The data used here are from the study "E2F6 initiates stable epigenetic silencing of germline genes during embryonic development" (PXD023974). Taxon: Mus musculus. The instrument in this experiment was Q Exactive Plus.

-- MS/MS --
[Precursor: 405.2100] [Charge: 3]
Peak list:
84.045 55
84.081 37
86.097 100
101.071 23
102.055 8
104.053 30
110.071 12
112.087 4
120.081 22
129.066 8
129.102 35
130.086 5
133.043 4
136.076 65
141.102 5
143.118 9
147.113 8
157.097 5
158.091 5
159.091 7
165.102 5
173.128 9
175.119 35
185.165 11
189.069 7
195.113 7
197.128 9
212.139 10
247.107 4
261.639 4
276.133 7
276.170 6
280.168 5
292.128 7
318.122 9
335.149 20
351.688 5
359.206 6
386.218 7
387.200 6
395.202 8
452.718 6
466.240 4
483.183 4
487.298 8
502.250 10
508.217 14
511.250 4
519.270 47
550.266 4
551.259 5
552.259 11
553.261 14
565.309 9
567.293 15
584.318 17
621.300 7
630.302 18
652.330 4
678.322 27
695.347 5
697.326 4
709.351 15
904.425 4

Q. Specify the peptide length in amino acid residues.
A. 9 residues long.

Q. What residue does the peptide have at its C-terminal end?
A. That is arginine (R).

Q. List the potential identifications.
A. KFQYQLAC[+57.0215]R
Confidence in the match: 99%
Alternatives: none close

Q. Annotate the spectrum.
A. 84.05 [imm Q-NH3] | 84.08 [imm K-NH3] | 86.10 [imm L/I] | 101.07 [imm Q] | 112.09 [imm R-NH3] | 120.08 [imm F] | 133.04 [imm C(cam)] | 136.08 [imm Y] | 158.09 [y1-NH3] | 175.12 [y1] | 276.13 [int FQ] | 276.17 [b2] | 292.13 [int QY] | 318.12 [y2-NH3] | 335.15 [y2] | 386.22 [b3-H2O] | 387.20 [b3-NH3] | 511.25 [b8-H2O^2] | 519.27 [y4] | 550.27 [b4-NH3] | 567.29 [b4] | 630.30 [y5-NH3] | 678.32 [b5-NH3] | 695.35 [b5]

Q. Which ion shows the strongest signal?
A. The ion observed at m/z 86.097 is imm L/I. It represents the immonium ion of leucine or isoleucine.

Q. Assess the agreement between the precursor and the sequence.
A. Since the calculated m/z is 405.2097, the error works out to +0.7 ppm.

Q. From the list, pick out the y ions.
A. y1, y2 and y4.